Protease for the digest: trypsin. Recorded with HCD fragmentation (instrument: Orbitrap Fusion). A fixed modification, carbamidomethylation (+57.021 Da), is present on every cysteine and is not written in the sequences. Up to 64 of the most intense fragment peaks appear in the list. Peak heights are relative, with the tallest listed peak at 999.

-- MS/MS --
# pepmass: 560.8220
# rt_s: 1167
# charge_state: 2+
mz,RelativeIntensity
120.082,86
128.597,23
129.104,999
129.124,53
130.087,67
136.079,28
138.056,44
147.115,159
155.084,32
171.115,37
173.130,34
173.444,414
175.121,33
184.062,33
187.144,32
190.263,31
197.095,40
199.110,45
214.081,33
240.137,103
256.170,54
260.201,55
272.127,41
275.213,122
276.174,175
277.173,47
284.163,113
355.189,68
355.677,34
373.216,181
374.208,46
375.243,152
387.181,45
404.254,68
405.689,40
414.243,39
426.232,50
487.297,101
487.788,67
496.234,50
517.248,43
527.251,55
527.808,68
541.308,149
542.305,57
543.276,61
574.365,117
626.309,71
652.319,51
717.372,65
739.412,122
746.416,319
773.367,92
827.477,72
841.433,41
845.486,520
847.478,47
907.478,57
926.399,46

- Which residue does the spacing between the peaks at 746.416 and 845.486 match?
  The interval measures 99.070 and matches valine (V), residue mass 99.068.

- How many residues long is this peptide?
  A total of 10 residues.

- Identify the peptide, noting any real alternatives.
  * FKVGDGIEKK [99%]

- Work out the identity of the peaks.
  129.104 y1-H2O, 845.486 y8, 746.416 y7, 276.174 b2, 147.115 y1, 375.243 b3, 275.213 y2, 574.365 y5, 487.297 y9++, 120.082 imm. F, 827.477 y8-H2O, 404.254 y3, 130.087 y1-NH3, 272.127 int(VGD), 414.243 y8-H2O++

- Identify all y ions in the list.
  y1, y2, y3, y5, y7, y8 and y9.

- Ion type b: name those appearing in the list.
  b2 and b3.